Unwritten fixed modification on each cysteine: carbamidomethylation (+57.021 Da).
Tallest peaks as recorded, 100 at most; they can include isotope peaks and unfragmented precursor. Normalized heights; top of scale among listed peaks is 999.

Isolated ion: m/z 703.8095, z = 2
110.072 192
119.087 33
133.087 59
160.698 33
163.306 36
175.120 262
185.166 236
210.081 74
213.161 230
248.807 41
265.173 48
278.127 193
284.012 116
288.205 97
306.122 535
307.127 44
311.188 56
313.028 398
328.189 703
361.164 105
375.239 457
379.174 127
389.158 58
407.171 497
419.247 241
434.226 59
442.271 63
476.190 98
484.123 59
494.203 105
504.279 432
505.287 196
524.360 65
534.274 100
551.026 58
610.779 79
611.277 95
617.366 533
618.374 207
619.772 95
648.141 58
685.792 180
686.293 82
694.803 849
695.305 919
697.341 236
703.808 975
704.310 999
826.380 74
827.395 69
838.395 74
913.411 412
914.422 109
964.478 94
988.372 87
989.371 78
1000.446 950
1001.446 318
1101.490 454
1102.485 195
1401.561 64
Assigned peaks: y1 (175.120), y2 (288.205), y3 (419.247), y4 (534.274), y5 (697.341), y6 (826.380), y7 (913.411), y8 (1000.446), y9 (1101.490), b3 (306.122), b4 (407.171), b5 (494.203), b9 (988.372), y10-H2O 2+ (610.779), b4-H2O (389.158), b5-H2O (476.190), a3 (278.127), a4 (379.174), precursor-H2O 2+ (694.803), precursor 2+ (703.808), imm H (110.072), b3 isotope (307.127), y10-H2O 2+ isotope (611.277), precursor-H2O 2+ isotope (695.305), precursor 2+ isotope (704.310), y7 isotope (914.422), b9 isotope (989.371), y8 isotope (1001.446), y9 isotope (1102.485)
Possible peptides:
1. [-17.0265]-QGHTSSEYDMLR, very strong, 99%
Mods: cyclisation to pyroglutamate on the N-terminus
Elemental formula: C58H87N17O22S
Calculated mass: 1405.5932 Da
Mass error: +8.0 ppm
Share of listed intensity explained: 65%
Cleavages seen: 9 of 11
Protein: Transcription initiation factor TFIID subunit 7-like (TAF7L, Q5H9L4)
Observed mass: 1405.604 Da
Stretches of unproven order: Q1-H3

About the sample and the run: The sample analysed here came from Homo sapiens. Proteins were proteolysed with trypsin. The spectra were recorded with HCD fragmentation.